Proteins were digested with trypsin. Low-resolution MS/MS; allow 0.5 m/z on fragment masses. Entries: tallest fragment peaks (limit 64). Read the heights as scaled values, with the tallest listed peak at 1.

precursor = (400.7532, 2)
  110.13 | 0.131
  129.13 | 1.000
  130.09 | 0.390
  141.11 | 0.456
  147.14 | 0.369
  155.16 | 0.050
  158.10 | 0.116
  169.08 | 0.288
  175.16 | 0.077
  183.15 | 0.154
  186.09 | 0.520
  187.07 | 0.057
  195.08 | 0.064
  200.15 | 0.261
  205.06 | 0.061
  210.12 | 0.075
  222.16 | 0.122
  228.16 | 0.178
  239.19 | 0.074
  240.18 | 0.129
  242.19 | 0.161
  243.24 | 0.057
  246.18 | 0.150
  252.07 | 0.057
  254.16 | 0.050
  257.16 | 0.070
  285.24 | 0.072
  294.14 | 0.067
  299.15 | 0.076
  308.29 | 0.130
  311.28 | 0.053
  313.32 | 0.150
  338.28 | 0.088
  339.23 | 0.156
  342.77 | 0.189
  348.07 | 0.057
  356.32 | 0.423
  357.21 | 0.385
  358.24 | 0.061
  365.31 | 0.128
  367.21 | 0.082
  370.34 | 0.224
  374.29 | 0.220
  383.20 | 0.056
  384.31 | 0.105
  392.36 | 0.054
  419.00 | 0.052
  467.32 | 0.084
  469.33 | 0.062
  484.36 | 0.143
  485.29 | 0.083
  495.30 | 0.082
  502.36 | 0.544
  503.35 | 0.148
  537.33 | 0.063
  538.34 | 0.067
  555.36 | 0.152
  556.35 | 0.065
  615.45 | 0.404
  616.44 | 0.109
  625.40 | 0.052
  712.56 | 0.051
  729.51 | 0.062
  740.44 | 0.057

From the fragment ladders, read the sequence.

For the precursor at m/z 400.7532 in charge state 2+, the neutral mass is 799.492 Da.

The y-ion series, read from the C-terminus, with a start of 19.018 (water plus a proton):
y1 147.14: +128.12 = K/Q
y2 246.18: +99.04 = V
y3 374.29: +128.11 = K/Q
y4 502.36: +128.07 = K/Q
y5 615.45: +113.09 = L/I
y6 729.51: +114.06 = N
How far from the last y ion to MH+? 70.99 = A

b series (read from the N-terminus; start 1.007, a proton):
b2 186.09: +185.08 = a gap that fits A + N, or G + K/Q (order open)
b3 299.15: +113.06 = L/I
b5 555.36: +256.21 = tentatively K/Q + K/Q
Delta mass, final b ion to full peptide (MH+ minus water): 227.13 = a gap that fits A + R, or K/Q + V, or L/I + N (order open)

For the matched peptide, ANLKQVK, the calculated mass is 799.492 Da. Note that the steps do not separate L from I or K from Q.

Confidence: 0.99
Ions assigned: 129.13 y1-H2O+; 147.14 y1+; 158.10 a2+; 169.08 b2-NH3+; 186.09 b2+; 228.16 y2-H2O+; 246.18 y2+; 299.15 b3+; 308.29 y5++; 356.32 y3-H2O+; 365.31 y6++; 374.29 y3+; 484.36 y4-H2O+; 502.36 y4+; 503.35 y4+ isotope; 537.33 b5-H2O+; 538.34 b5-NH3+; 555.36 b5+; 556.35 b5+ isotope; 615.45 y5+; 616.44 y5+ isotope; 712.56 y6-NH3+; 729.51 y6+